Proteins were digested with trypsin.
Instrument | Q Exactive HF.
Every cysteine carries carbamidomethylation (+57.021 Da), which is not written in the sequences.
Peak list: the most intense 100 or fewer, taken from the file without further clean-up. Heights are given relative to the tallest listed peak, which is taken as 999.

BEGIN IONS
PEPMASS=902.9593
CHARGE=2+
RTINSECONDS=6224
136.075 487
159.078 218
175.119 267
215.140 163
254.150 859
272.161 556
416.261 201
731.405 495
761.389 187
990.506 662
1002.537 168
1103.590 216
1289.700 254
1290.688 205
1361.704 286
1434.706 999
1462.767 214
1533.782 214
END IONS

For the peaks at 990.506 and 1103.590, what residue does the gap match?
Gap of 113.084 observed, consistent with residue mass 113.084 for leucine or isoleucine (L/I).

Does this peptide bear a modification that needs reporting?
No, none to report.

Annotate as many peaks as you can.
y1 +R	175.119
y3 +QL	416.261
y6 +SID	731.405
y8 +MQ	990.506
y9 +I	1103.590
b2 +AS	159.078
b3 +L	272.161
b3-H2O	254.150

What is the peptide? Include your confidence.
ASLVSDEIMQSIDQLR, near certain